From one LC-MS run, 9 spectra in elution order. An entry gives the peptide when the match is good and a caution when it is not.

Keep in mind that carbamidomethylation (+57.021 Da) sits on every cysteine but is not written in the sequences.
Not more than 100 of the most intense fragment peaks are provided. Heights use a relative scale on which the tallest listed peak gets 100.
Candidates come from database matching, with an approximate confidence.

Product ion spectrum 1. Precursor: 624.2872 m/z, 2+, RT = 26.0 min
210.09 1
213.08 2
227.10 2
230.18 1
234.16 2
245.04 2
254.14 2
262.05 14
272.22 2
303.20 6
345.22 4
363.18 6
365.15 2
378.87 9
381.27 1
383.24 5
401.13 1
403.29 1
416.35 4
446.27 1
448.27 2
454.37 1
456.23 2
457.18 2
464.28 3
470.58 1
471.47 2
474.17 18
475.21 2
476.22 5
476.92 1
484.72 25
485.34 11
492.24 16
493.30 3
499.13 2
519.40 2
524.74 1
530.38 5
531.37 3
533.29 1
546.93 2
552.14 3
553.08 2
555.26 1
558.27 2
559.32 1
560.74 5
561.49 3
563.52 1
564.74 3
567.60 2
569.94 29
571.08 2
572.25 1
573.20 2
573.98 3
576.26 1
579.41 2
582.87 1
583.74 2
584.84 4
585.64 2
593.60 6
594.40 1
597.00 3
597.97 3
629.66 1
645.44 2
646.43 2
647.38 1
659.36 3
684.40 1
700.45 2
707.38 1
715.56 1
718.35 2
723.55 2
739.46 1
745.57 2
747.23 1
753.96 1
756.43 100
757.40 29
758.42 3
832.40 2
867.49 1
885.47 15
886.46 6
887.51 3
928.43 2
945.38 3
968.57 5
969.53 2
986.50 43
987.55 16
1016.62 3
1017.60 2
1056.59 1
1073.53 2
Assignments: y2 +QR 303.20, y3 +I 416.35, y4 +N 530.38, y5 +E 659.36, y6 +P 756.43, y6++ 378.87, y7 +E 885.47, y8 +T 986.50, y9++ +C 573.98, b2 +TC 262.05, b3 +T 363.18, b4 +E 492.24, b8 945.38, y8-H2O 968.57, y8-H2O++ 484.72, b3-H2O 345.22, b4-H2O 474.17, b8-NH3 928.43, a4 464.28, b4-H2O 13C 475.21, b4 13C 493.30, y6 13C 757.40, y7 13C 886.46, y8 13C 987.55
Best candidate: TCTEPENIQR (confidence 99%)

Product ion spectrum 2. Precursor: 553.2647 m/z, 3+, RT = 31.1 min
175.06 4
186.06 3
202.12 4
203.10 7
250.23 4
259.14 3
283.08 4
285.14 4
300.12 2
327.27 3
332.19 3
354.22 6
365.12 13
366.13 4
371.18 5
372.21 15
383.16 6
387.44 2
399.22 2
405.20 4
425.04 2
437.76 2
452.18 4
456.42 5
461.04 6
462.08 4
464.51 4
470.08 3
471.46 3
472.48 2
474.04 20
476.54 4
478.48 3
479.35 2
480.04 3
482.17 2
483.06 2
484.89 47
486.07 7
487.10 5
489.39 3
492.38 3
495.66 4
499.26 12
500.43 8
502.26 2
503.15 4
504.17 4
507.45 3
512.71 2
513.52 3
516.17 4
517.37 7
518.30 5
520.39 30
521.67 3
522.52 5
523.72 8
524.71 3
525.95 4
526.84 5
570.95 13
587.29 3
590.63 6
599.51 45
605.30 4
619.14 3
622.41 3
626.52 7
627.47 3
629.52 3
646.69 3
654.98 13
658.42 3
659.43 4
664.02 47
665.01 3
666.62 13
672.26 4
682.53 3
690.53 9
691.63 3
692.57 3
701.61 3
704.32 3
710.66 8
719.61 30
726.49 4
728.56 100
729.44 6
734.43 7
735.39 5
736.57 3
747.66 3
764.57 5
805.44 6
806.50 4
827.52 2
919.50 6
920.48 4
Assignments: y4 499.26, y9++ 484.89, y10++ +A 520.39, y11++ +T 570.95, y12++ +G 599.51, y13++ +E 664.02, y14++ +E 728.56, b2 +AM 203.10, b3 +E 332.19, b6 +EGT 619.14, b7 +A 690.53, y13-H2O++ 654.98, b8-H2O++ 365.12, b7 13C 691.63
Best candidate: AMEEGTAGPEADPKVR (confidence 99%)

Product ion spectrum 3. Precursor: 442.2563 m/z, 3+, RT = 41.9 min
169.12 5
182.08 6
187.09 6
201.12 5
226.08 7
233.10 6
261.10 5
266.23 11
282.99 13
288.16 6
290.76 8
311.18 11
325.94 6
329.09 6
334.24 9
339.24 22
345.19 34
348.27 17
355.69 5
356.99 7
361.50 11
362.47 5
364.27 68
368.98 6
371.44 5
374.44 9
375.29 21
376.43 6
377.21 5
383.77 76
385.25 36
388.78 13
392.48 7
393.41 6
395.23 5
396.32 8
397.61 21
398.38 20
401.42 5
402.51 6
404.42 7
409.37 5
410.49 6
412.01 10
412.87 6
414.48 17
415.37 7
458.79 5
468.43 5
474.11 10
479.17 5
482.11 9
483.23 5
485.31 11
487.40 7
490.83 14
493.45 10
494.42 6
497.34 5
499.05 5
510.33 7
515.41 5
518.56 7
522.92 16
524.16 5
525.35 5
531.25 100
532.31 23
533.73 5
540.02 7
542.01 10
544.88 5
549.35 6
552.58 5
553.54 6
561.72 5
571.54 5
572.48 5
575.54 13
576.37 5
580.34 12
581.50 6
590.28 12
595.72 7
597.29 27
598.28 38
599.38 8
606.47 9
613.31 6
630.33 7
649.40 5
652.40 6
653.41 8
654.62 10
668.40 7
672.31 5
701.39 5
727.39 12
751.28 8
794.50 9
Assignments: y2 +IR 288.16, y3 +G 345.19, y4 +E 474.11, y5 +G 531.25, y6 +V 630.33, y7 +P 727.39, y7++ 364.27, b4 396.32, b5 +T 497.34, b6 +T 598.28, b7++ +P 348.27, b8 +V 794.50, b8++ 397.61, b10++ +GE 490.83, b6-H2O 580.34, b7-H2O++ 339.24, b8-H2O++ 388.78, y5 13C 532.31, b6-H2O 13C 581.50, b6 13C 599.38
Best candidate: KGPLTTPVGEGIR (confidence 99%)

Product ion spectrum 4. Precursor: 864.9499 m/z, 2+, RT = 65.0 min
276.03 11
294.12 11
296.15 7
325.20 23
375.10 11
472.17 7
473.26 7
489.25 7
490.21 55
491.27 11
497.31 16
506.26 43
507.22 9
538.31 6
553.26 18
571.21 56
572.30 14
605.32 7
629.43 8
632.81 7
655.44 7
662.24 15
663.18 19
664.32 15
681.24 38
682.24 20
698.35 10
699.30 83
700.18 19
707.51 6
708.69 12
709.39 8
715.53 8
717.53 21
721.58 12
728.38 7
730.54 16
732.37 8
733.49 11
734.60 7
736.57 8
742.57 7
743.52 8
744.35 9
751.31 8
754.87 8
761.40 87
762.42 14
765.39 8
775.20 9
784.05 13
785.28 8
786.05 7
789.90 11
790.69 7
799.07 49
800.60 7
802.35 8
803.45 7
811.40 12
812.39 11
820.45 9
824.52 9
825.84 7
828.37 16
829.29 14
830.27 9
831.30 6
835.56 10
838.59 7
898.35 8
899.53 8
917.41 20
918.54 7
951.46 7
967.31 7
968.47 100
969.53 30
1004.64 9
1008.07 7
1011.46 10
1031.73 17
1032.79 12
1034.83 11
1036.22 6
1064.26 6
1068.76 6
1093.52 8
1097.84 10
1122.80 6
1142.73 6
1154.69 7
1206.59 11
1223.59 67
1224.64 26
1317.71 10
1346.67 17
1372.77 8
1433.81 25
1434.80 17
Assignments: y2 +YN 296.15, y4 +PI 506.26, y6 +GT 664.32, y7 +P 761.40, y8 +R 917.41, y12 1346.67, y13++ +I 730.54, b7 698.35, b9 +NR 968.47, b12 +PGT 1223.59, b14 +PI 1433.81, b14++ 717.53, b15++ +Y 799.07, y4-NH3 489.25, y7-NH3 744.35, b9-NH3 951.46, b12-NH3 1206.59, y4 13C 507.22, y7 13C 762.42, y8 13C 918.54, b9 13C 969.53, b12 13C 1224.64, b14 13C 1434.80
Best candidate: GVIIGEENRPGTPIYN (confidence 99%)

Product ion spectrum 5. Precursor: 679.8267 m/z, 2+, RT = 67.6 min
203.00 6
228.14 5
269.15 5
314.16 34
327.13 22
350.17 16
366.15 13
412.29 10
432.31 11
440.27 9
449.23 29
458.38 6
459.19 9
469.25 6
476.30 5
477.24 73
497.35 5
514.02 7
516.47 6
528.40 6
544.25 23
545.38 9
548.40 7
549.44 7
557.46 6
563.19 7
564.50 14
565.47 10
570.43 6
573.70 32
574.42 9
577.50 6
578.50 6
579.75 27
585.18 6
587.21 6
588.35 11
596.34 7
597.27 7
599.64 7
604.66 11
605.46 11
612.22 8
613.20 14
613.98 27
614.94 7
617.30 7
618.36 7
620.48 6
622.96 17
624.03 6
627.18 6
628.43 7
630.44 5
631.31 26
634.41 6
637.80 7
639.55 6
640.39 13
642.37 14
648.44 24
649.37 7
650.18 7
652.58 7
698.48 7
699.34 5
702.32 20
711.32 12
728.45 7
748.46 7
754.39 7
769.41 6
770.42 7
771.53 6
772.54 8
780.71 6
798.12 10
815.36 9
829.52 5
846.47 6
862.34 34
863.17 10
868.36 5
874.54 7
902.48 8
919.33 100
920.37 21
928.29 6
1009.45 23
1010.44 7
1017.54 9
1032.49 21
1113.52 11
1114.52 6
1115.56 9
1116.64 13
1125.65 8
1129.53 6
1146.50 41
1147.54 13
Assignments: y3 +PSF 350.17, y5 +GH 544.25, y6 +S 631.31, y7 +A 702.32, y8 +C 862.34, y9 +G 919.33, y10 +L 1032.49, y11 +N 1146.50, y11++ 573.70, b3 +LVN 327.13, b4 +L 440.27, b5 +G 497.35, b7 +CA 728.45, b8 +S 815.36, b10 +GH 1009.45, y11-NH3 1129.53, b6-NH3 640.39, b7-NH3 711.32, a4 412.29, y5 13C 545.38, y8 13C 863.17, y9 13C 920.37, b10 13C 1010.44, y11 13C 1147.54
Best candidate: LVNLGCASGHPSF (confidence 99%)

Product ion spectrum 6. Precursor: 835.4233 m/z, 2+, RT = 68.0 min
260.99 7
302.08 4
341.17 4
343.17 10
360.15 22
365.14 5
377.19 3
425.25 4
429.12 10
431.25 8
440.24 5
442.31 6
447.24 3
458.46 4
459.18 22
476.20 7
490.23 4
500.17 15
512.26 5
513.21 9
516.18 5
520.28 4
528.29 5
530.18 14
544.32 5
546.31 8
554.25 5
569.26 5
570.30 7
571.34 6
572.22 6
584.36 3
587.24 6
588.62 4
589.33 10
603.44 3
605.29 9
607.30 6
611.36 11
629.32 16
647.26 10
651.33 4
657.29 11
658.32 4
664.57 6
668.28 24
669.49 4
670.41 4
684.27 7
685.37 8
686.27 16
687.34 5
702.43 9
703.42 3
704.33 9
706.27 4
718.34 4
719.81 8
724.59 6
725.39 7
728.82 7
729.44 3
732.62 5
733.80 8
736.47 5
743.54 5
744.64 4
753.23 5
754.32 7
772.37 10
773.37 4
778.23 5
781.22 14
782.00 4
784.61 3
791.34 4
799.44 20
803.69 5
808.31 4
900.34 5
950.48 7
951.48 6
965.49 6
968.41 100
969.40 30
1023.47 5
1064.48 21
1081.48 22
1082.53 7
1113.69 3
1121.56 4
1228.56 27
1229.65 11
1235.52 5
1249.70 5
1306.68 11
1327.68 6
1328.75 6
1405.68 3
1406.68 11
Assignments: y4 520.28, y5 +H 657.29, y6 +D 772.37, y8 +PV 968.41, y9 +L 1081.48, y10 +F 1228.56, y11 +V 1327.68, y12++ +Q(+0.98) 728.82, b3 +NVQ(+0.98) 343.17, b4 +V 442.31, b5 +F 589.33, b6 +L 702.43, b7 +P 799.44, b11 1249.70, y6-H2O 754.32, y8-H2O 950.48, y9-NH3 1064.48, b4-NH3 425.25, b5-NH3 572.22, b6-NH3 685.37, y5 13C 658.32, b6 13C 703.42, y6 13C 773.37, y8 13C 969.40, y9 13C 1082.53, y10 13C 1229.65, y11 13C 1328.75
Best candidate: NVQ(+0.98)VFLPVDHVCNK (confidence 90%); N(+0.98)VQVFLPVDHVCNK (confidence 5%)
The site of the modification is ambiguous.

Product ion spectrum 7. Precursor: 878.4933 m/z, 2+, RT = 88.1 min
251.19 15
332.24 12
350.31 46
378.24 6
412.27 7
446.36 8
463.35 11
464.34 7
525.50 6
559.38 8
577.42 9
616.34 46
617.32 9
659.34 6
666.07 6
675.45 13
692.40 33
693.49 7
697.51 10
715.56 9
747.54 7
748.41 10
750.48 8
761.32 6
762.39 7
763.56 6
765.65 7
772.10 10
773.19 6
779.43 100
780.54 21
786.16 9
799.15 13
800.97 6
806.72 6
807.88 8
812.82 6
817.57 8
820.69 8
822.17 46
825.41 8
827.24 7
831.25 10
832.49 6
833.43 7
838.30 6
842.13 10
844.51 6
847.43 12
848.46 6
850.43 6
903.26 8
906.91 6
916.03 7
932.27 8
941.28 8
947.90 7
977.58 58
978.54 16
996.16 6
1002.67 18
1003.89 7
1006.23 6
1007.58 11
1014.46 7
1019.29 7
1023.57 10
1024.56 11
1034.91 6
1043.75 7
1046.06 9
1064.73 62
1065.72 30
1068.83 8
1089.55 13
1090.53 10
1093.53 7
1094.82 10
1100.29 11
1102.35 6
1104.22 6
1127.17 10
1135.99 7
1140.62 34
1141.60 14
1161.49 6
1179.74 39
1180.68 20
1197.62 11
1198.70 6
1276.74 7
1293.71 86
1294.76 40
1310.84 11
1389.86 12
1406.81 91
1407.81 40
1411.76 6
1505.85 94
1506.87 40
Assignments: y4 446.36, y5 +L 559.38, y6 +G 616.34, y7 +Y 779.43, y13 1406.81, y14 +V 1505.85, y15++ +H 822.17, b2 +LH 251.19, b3 +V 350.31, b9 977.58, b10 +Y 1140.62, b11 +G 1197.62, b12 +L 1310.84, b13 +T 1411.76, y7-NH3 762.39, y13-NH3 1389.86, b3-H2O 332.24, b7-H2O 747.54, b7-NH3 748.41, b12-NH3 1293.71, y6 13C 617.32, y7 13C 780.54, b9 13C 978.54, b10 13C 1141.60, b11 13C 1198.70, b12-NH3 13C 1294.76, y13 13C 1407.81, y14 13C 1506.87
Best candidate: LHVVN(+0.98)NSIVYGLTGLR (confidence 70%); LHVVNN(+0.98)SIVYGLTGLR (confidence 20%)
The site of the modification is ambiguous.

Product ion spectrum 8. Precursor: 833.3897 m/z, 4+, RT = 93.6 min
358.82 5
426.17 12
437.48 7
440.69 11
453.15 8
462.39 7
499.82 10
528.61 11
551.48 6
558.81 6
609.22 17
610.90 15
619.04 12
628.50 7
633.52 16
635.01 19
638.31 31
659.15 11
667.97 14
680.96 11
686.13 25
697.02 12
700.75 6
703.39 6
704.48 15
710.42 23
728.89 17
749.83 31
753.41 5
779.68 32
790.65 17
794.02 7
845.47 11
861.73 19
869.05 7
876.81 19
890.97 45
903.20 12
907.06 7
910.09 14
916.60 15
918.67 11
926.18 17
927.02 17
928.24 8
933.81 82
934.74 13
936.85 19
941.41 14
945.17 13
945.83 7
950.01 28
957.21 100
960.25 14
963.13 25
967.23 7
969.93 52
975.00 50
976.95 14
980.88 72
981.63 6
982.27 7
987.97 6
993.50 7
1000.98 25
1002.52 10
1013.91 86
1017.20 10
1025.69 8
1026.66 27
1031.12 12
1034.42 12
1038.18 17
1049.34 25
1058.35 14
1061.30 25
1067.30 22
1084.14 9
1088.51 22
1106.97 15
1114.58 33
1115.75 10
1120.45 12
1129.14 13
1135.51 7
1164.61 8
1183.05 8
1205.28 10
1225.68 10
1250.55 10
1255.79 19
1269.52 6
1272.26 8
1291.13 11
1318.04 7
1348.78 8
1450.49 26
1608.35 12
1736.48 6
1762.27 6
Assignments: y13++ 667.97, y16++ +EWS 869.05, y19++ +EAD 1026.66, y31++ 1608.35, b15++ 704.48, b18++ +ADE 861.73, b21++ +WSA 1034.42, b12-H2O 1088.51, b19-H2O++ 945.83, a14 1250.55
Best candidate: GGRAADHSAPDADGEADEWSAAVAALERHAAVR via the M+1 peak (confidence 45%)

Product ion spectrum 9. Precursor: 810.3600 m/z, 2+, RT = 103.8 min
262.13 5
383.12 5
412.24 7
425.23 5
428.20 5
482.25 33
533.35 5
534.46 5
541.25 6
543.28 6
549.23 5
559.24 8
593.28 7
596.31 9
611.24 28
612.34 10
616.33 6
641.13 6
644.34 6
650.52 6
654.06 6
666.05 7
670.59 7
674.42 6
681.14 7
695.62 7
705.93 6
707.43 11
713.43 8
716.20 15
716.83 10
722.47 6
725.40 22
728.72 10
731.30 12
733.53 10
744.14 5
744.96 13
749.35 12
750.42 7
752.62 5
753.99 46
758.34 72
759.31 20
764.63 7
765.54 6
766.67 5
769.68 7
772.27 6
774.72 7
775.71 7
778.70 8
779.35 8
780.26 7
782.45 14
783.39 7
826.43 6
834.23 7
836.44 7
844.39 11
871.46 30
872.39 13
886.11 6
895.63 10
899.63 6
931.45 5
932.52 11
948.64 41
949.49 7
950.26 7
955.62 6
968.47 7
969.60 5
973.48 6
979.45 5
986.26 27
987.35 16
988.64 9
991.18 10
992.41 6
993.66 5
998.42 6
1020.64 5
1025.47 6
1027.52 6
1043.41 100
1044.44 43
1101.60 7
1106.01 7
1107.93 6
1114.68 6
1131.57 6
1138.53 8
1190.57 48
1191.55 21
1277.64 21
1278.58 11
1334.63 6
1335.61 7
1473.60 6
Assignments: y2 +DK 262.13, y3 +Y 425.23, y4 +G 482.25, y5 +E 611.24, y6 +F 758.34, y7 +I 871.46, y9 +GD 1043.41, y10 +F 1190.57, y11 +S 1277.64, y12 +G 1334.63, y13++ +N(+0.98) 725.40, y14++ +G 753.99, b8 749.35, b11 +IFE 1138.53, b14 +GYD 1473.60, y5-H2O 593.28, y8-H2O 968.47, y9-H2O 1025.47, y14-H2O++ 744.96, b5-H2O 412.24, b6-H2O 559.24, b7-H2O 616.33, b8-H2O 731.30, b9-H2O 844.39, a6 549.23, y5 13C 612.34, b8 13C 750.42, y6 13C 759.31, y7 13C 872.39, y8-H2O 13C 969.60, y9 13C 1044.44, y10 13C 1191.55, y11 13C 1278.58
Best candidate: LGN(+0.98)GSFGDIFEGYDK (confidence 90%)

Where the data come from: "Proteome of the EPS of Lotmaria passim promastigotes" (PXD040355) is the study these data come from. Late-log promastigotes were incubated 16 h in serum-free BHT. The supernatant was filtered and ultracentrifuged at 100,000 x g. The pellet was concentrated by short SDS-PAGE, in-gel trypsin digested, desalted on C18, and analysed by reversed-phase LC-MS/MS on an LTQ Orbitrap Velos. Recorded for this sample: organism: Lotmaria passim; material: extracellular polymeric substances with extracellular vesicles from promastigotes; time: late-log phase; extract: 100,000 x g ultracentrifugation pellet, in-gel trypsin digest. Proteins were proteolysed with trypsin. Acquisition: CID on LTQ Orbitrap Velos. Expect fragment mass errors of up to 0.5 m/z.